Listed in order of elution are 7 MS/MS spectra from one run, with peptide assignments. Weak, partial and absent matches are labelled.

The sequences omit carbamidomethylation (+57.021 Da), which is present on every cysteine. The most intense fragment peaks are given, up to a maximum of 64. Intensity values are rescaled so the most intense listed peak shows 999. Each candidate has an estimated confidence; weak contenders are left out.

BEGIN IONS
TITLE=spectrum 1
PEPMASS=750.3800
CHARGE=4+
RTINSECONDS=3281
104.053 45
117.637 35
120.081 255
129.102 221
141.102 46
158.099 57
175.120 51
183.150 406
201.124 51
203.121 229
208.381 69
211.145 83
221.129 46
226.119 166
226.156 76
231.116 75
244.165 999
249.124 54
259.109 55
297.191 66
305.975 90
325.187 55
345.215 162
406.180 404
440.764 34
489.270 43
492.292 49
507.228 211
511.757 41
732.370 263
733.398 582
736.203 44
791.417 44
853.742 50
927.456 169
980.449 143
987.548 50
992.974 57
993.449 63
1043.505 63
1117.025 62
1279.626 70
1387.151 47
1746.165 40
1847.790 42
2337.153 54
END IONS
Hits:
* MVPIPAGVFTMGTDDPQIKQDGEAPARR isolated at M+1 90%
Formula: C129H209N37O41S2; Backbone bonds with an ion: 7 of 27; From protein: Formylglycine-generating enzyme (SUMF1, Q8NBK3)
Annotated peaks: 104.053 Imm-M; 120.081 Imm-F; 175.120 y1; 203.121 a2; 226.119 int PAG; 231.116 b2; 325.187 int PAGV; 489.270 y13(3+); 733.398 y13(2+); 927.456 y17(2+); 992.974 y18(2+); 1043.505 y19(2+); 1117.025 y20(2+)

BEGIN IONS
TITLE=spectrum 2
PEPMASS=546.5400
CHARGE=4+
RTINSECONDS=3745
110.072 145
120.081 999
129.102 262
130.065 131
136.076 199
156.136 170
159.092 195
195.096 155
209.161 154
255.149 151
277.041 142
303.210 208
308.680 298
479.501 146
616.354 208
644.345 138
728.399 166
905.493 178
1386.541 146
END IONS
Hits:
* KLAADAGTFLSRAVQFTEEK isolated at M+1 35%
* KLAADAGTFLSRAVQ[Deamidated]FTEEK 15%
A deamidated peptide is hard to tell from a heavier isotope of the unmodified one.
Annotated peaks under the best match: 120.081 Imm-F; 129.102 y1-H2O; 616.354 b12(2+); 728.399 b8

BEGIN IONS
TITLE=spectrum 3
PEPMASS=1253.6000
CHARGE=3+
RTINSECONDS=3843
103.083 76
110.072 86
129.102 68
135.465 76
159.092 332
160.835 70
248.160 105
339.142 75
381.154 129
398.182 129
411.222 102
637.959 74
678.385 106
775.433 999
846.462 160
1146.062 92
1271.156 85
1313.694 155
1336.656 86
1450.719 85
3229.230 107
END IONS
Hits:
* NPWSMDENLMHISYEAGILENPKN[Deamidated]QAPPGLYTK 30%
* NPWSMDENLMHISYEAGILEN[Deamidated]PKNQAPPGLYTK 30%
* NPWSMDENLMHISYEAGILENPKNQ[Deamidated]APPGLYTK 10%
* NPWSMDENLMHISYEAGILENPKNQAPPGLYTK isolated at M+1 5%
Annotated peaks under the best match: 110.072 Imm-H; 129.102 y1-H2O; 159.092 Imm-W; 248.160 y2; 381.154 b3-NH3; 398.182 b3; 411.222 y3; 678.385 y6; 775.433 y7; 846.462 y8; 1146.062 y21(2+); 1271.156 y23(2+); 1336.656 y24(2+)

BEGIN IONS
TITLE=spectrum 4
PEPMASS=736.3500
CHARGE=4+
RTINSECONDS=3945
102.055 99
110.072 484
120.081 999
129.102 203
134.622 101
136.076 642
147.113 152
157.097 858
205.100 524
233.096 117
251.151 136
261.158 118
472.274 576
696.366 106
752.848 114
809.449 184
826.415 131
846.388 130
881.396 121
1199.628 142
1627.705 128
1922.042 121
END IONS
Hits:
* TMETLHLEYFEEAM[Oxidation]NYLLSHPEVK isolated at M+2 80%
* TMETLHLEYFEEAM[Oxidation]N[Deamidated]YLLSHPEVK isolated at M+1 5%
A deamidated peptide is hard to tell from a heavier isotope of the unmodified one.
From protein: Acyl-coenzyme A thioesterase 2, mitochondrial (ACOT2, P49753)
Annotated peaks under the best match: 102.055 Imm-E; 110.072 Imm-H; 120.081 Imm-F; 129.102 y1-H2O; 136.076 Imm-Y; 147.113 y1; 205.100 a2; 233.096 b2; 251.151 int LH; 472.274 y4; 696.366 y6; 809.449 y7; 826.415 b7; 1199.628 y10

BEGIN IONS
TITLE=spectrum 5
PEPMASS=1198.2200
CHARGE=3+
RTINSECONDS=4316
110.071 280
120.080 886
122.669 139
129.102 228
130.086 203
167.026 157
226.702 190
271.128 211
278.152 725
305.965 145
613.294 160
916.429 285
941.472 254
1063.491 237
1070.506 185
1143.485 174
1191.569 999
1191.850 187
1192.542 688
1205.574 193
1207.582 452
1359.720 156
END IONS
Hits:
* [Acetyl]-FRCPEALFQPSFLGM[Oxidation]ESCGIHETTFNSIMK 30%
Annotated peaks: 110.071 Imm-H; 120.080 Imm-F; 129.102 y1-H2O; 130.086 y1-NH3; 278.152 y2; 916.429 b7; 941.472 y8; 1063.491 b8; 1070.506 y9; 1191.569 b9; 1192.542 parent-NH3(3+); 1207.582 y10

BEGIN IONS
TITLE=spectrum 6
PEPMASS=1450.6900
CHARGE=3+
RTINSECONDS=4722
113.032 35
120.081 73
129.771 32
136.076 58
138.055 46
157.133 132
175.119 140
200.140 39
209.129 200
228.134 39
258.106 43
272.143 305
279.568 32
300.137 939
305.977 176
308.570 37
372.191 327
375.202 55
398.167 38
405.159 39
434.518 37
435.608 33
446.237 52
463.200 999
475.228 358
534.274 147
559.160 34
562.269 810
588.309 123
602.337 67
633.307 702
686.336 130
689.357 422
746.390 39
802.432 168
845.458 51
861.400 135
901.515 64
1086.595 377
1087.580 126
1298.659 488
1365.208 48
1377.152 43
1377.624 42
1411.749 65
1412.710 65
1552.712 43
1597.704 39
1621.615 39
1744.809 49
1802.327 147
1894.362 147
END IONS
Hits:
* [Delta:H(2)C(2)]-LCYVALDFENEM[Oxidation]ATAASSSSLEKSYELPDGQVITIGNER 40%
Annotated peaks: 120.081 Imm-F; 136.076 Imm-Y; 175.119 y1; 200.140 int QV-CO; 228.134 int QV; 272.143 a2; 300.137 b2; 398.167 int PDGQ; 463.200 b3; 475.228 y4; 534.274 a4; 562.269 b4; 588.309 y5; 633.307 b5; 689.357 y6; 746.390 b6; 802.432 y7; 901.515 y8; 1086.595 y10; 1298.659 y12; 1411.749 y13

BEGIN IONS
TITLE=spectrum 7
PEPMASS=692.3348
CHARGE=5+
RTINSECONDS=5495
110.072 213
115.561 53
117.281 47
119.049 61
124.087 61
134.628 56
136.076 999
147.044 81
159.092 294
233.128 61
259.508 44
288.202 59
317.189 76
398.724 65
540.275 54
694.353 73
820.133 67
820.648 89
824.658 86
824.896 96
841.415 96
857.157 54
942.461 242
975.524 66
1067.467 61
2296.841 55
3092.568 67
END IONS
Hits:
* YPIEHGIITNWDDMEKIWHHTFYNELR 60%
Annotated peaks: 110.072 Imm-H; 136.076 Imm-Y; 159.092 Imm-W; 233.128 a2; 288.202 y2; 540.275 y8(2+); 694.353 y5; 841.415 y6; 942.461 y7

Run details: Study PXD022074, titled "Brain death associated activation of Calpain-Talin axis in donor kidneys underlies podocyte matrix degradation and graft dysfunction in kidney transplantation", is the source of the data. Biological source: Homo sapiens. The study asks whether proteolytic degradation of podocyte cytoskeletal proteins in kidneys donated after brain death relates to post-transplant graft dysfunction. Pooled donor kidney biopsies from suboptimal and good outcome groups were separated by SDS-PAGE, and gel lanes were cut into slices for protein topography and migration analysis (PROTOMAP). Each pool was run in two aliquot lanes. Peptides were produced with trypsin as the protease. Tandem mass spectra were obtained on Q Exactive HF.